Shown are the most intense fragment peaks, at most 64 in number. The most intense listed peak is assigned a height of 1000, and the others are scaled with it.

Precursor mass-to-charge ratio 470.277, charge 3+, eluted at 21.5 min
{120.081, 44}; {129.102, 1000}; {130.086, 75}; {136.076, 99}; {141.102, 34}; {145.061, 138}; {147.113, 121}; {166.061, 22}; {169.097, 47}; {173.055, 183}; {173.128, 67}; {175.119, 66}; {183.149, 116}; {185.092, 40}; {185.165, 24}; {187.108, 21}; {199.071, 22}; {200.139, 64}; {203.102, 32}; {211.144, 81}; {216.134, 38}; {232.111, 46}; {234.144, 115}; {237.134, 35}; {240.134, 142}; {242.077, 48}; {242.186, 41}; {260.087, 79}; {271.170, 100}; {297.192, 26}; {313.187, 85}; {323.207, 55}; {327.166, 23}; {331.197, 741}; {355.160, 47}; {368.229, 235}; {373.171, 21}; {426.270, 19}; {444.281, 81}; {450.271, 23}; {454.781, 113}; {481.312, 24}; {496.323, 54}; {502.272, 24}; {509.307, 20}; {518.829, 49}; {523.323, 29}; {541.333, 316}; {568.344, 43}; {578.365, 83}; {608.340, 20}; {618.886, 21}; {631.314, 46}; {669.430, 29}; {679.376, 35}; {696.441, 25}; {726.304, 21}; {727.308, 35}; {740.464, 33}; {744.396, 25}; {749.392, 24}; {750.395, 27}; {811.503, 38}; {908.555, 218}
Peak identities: 129.10 [y1-H2O] | 130.09 [y1-NH3] | 141.10 [internal PA-CO] | 145.06 [a1] | 147.11 [y1] | 169.10 [internal PA] | 173.06 [b1] | 183.15 [internal PL-CO] | 185.09 [internal PS] | 200.14 [internal AK] | 211.14 [internal PL] | 216.13 [y2-H2O] | 234.14 [y2] | 240.13 [internal PAA] | 242.08 [b2-H2O] | 242.19 [internal LK] | 260.09 [b2] | 271.17 [y5++] | 297.19 [internal KPA] | 313.19 [y3-H2O] | 331.20 [y3] | 355.16 [b3-H2O] | 368.23 [internal KPAA] | 373.17 [b3] | 426.27 [y4-H2O] | 444.28 [y4] | 454.78 [y9++] | 518.83 [y10++] | 523.32 [y5-H2O] | 541.33 [y5] | 578.37 [internal PAAKPL] | 618.89 [y12++] | 669.43 [y6] | 740.46 [y7] | 811.50 [y8] | 908.56 [y9]
Best hit: [Carbamyl]-ESLKPAAKPLPSK (confidence 99%)
Formula: C63H109N17O19; Bonds covered: 12 of 12; Source protein: Microtubule-associated protein 1B (MAP1B, P46821); Residues: 543-555; Species: Homo sapiens

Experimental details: Species sampled: Homo sapiens. Sample conditions: clinical group: histologically normal; time: fetal; material: testis; extract: basic reversed-phase peptide fractionation; method: basic reversed-phase fractionation, LTQ Orbitrap Elite; fraction: 25. Digestion enzyme: trypsin. The fragments were produced by HCD.